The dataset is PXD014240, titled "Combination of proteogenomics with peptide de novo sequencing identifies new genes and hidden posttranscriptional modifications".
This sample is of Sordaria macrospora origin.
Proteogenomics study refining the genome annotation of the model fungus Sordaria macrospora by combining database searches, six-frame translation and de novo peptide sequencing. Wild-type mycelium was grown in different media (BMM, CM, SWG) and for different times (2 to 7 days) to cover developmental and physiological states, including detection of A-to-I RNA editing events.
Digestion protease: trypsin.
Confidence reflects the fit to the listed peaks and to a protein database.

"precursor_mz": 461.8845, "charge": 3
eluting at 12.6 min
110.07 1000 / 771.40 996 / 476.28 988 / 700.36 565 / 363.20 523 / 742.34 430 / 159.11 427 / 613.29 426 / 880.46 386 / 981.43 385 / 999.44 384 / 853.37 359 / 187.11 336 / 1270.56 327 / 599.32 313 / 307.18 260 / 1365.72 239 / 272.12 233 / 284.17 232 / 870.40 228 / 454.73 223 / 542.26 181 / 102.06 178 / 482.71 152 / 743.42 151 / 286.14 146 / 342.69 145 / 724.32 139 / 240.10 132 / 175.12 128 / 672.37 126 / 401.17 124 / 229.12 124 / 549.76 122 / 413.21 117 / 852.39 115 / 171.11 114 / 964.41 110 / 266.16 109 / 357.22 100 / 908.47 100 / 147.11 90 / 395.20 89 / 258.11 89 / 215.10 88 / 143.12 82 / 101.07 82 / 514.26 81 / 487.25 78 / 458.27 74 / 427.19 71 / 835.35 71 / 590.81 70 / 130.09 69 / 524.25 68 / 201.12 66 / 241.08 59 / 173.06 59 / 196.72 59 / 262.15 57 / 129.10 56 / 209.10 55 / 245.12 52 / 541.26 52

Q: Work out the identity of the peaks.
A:
ion	m/z
y1 +K	147.11
y2 +H	284.17
y3 +E	413.21
y4 +E	542.26
y5 +A	613.29
y6 +E	742.34
y7 +Q	870.40
y8 +E	999.44
y9²⁺ +V	549.76
y11 +GD	1270.56
b2 +IG	171.11
b3 +D	286.14
b5 +VE	514.26
y1-H2O	129.10
y1-NH3	130.09
y2-H2O	266.16
y3-H2O	395.20
y4-H2O	524.25
y6-H2O	724.32
y7-H2O	852.39
y7-NH3	853.37
y7-NH3²⁺	427.19
y8-H2O	981.43
a2	143.12
internal-GDV	272.12
internal-GDVE	401.17
Q immonium	101.07
E immonium	102.06
H immonium	110.07

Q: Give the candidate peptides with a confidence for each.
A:
#1 IGDVEQEAEEHK [99%]